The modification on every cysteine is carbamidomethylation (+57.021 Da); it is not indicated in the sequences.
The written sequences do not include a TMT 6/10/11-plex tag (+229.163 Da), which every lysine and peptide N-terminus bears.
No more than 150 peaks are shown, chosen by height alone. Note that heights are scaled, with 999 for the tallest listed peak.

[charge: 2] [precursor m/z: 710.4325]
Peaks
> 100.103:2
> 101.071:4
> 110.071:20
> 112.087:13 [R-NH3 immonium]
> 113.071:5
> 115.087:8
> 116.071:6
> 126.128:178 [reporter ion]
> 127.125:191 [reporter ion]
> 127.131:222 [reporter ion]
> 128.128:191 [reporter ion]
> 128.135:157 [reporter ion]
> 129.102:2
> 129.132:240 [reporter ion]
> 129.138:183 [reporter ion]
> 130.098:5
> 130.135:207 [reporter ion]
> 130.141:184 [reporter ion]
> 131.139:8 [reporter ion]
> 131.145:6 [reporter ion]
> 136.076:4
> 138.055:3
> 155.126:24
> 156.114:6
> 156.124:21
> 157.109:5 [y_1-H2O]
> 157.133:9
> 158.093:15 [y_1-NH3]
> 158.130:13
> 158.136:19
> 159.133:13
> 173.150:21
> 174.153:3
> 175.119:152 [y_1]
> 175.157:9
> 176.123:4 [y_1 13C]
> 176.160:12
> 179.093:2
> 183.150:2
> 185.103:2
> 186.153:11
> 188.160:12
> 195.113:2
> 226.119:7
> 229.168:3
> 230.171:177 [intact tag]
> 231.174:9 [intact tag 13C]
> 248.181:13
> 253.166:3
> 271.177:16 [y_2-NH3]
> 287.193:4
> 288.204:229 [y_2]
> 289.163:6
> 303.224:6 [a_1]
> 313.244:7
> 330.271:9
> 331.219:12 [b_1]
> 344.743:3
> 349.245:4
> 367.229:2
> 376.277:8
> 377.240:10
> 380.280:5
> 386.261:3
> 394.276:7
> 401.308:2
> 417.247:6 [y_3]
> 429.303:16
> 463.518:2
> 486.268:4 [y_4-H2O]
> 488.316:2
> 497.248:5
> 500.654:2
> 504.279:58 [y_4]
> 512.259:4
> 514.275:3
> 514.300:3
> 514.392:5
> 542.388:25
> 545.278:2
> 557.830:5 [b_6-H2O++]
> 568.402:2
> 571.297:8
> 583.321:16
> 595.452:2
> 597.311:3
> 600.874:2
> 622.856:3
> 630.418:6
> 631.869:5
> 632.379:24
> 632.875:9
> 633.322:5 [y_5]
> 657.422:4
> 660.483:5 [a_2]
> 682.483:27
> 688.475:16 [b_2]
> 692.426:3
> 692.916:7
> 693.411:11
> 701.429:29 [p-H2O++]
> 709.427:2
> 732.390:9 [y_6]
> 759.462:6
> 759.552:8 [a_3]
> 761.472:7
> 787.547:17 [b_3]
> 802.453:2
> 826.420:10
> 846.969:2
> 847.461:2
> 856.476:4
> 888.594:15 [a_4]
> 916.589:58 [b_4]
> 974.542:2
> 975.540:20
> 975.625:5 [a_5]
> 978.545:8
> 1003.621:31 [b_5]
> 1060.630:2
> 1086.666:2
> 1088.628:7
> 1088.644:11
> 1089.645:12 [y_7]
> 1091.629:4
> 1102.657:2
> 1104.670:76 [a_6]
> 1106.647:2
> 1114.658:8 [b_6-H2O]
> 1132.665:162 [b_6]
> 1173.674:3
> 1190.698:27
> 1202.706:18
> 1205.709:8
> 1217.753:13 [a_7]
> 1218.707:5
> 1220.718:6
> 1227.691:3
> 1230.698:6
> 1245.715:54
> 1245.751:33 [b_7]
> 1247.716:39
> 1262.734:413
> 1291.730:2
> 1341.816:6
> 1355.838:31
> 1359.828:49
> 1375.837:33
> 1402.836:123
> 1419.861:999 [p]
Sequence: TKVESEIR
Conf.: almost certain
Mods: only the fixed ones | Error: +0.4 ppm | Explained intensity: 73% | Protein match: Golgin subfamily B member 1 (GOLGB1, Q14789) | Measured neutral mass: 1418.850 Da | Order not fixed by the main ion series: none

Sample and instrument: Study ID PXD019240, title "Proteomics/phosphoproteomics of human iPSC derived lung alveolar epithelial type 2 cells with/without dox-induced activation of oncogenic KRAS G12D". The sample material stems from Homo sapiens. Experimental condition: strain: iPSC line with NKX2-1 GFP and SFTPC tdTomato reporters; material: iPSC-derived alveolar epithelial type 2 cells; genotype: doxycycline-inducible KRAS G12D in AAVS1; extract: whole proteome; tmt mix: doxycycline vs vehicle. Digest: trypsin. Instrument = Q Exactive HF-X. Peaks come from MaxQuant's processed lists, in which most multiply charged fragments are given as 1+.